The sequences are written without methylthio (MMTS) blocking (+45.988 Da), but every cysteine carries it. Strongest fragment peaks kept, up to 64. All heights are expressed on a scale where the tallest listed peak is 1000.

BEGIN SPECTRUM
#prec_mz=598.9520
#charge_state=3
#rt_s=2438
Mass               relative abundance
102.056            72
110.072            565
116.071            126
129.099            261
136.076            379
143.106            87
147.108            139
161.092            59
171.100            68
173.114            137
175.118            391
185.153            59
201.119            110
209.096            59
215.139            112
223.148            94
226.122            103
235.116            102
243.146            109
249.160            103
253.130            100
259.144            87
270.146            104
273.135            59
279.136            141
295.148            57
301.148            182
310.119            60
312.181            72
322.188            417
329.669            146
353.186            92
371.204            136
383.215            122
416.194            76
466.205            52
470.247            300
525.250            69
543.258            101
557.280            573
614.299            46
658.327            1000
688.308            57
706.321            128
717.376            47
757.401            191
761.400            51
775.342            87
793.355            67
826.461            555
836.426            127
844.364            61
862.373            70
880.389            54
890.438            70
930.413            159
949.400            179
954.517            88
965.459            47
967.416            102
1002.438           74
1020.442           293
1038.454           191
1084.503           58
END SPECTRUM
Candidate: ELYHYSSSAVTSSAHR (confidence 0.99)
Chemical formula: C77H115N23O27
Calculated monoisotopic mass: 1793.8333 Da
Error: +0.5 ppm
Share of listed intensity explained: 54%
Protein: Nidogen 2 (NID2, A0A8V0ZB31)
Protein's organism: Gallus gallus
Neutral mass: 1793.834 Da
Identified fragments: y6 (658.33); y5 (557.28); immonium H (110.07); y1 (175.12); immonium Y (136.08); y4 (470.25); b9-H2O (1020.44); b9 (1038.45); y7 (757.40); b8-H2O (949.40); y6++ (329.67); b5 (706.32); y3 (383.22); a2 (215.14); b8 (967.42); b4 (543.26); b6-H2O (775.34); y2 (312.18); a1 (102.06); b7-H2O (862.37); b4-H2O (525.25); b6 (793.36); b5-H2O (688.31); y2-NH3 (295.15); b7 (880.39)

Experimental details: The sample under study is from Gallus gallus. Peptides were generated by digestion with trypsin. MS instrument: Q Exactive.